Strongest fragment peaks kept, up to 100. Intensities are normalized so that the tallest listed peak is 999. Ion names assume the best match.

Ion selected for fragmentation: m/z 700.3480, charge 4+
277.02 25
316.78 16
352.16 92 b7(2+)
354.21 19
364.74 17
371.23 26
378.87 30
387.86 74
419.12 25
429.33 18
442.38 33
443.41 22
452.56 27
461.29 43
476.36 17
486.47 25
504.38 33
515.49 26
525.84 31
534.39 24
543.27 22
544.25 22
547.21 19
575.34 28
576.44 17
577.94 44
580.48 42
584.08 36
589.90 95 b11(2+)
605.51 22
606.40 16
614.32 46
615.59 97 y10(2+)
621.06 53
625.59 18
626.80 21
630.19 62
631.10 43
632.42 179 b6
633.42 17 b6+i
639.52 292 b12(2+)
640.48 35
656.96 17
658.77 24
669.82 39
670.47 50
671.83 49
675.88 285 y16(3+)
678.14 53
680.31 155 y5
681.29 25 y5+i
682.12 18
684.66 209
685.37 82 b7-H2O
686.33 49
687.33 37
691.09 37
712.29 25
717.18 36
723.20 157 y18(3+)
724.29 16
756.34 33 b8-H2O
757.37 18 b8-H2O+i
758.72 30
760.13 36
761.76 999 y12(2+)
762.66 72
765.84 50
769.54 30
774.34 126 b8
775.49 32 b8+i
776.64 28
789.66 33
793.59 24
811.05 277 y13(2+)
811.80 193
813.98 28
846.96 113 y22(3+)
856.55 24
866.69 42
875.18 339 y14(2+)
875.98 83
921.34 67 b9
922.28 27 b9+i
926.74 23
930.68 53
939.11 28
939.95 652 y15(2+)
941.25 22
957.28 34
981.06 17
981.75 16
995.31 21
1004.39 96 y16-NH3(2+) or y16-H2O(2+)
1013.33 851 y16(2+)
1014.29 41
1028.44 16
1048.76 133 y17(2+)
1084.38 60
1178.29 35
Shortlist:
#1 LM[Oxidation]TAAQAAM[Oxidation]EQVYEAEYVSLHVRR	secure
Matched intensity: 65%; Backbone bonds with an ion: 10 of 23; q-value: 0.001; Neutral mass: 2797.363 Da; Order not fixed by the main ion series: L1-M2, T3-Q6, Y13-E14, A15-S19, L20-R24

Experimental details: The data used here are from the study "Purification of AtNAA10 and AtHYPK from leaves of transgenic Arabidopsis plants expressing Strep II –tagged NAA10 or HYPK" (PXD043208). In terms of species, the sample is from Arabidopsis thaliana. Conditions of this sample: material: leaf; time: 6 weeks after germination; medium: soil, short-day; extract: Strep-Tactin XT affinity pull-down eluate. Proteolytic enzyme: trypsin. The instrument was Q Exactive HF, and the fragmentation method was CID. MS2 resolution: low (0.5 m/z tolerance).